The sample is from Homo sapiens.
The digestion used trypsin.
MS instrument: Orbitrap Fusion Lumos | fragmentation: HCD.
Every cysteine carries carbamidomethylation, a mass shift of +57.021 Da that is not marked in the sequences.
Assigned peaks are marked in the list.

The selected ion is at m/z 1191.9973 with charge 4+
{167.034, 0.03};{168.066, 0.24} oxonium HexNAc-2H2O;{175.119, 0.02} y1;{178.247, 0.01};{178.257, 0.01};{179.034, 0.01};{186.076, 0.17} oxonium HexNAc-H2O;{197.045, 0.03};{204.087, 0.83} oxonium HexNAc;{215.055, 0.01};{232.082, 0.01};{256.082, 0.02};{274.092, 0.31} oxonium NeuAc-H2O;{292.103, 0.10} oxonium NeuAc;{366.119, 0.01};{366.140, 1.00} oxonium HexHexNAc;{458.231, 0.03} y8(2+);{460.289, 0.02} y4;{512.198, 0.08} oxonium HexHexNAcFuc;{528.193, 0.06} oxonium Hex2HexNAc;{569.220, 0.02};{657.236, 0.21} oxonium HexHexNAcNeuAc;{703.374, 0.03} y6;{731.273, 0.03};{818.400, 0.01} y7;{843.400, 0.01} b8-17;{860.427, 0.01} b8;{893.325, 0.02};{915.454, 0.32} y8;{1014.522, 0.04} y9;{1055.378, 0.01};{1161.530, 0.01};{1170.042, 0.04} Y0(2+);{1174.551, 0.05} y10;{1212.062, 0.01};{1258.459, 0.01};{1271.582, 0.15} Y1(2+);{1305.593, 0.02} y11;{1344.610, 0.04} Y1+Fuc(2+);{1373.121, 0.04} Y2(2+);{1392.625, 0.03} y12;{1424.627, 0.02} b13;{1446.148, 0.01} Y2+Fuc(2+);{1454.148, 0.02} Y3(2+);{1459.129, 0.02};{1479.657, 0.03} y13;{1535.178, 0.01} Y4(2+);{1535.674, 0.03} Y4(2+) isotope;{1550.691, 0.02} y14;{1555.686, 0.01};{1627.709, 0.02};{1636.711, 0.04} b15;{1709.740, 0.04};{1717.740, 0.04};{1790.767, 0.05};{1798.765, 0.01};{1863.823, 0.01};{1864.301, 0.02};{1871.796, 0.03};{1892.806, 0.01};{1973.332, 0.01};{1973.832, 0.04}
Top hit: GLTFQQN[+2424.8671]ASSMCVPDQDTAIR isolated at M+1
How sure: 90%
Alternatives: none close
Modified residues: an N-glycan of composition HexNAc5Hex6Fuc1NeuAc1 on N7 | Elemental formula: C189H307N35O102S2 | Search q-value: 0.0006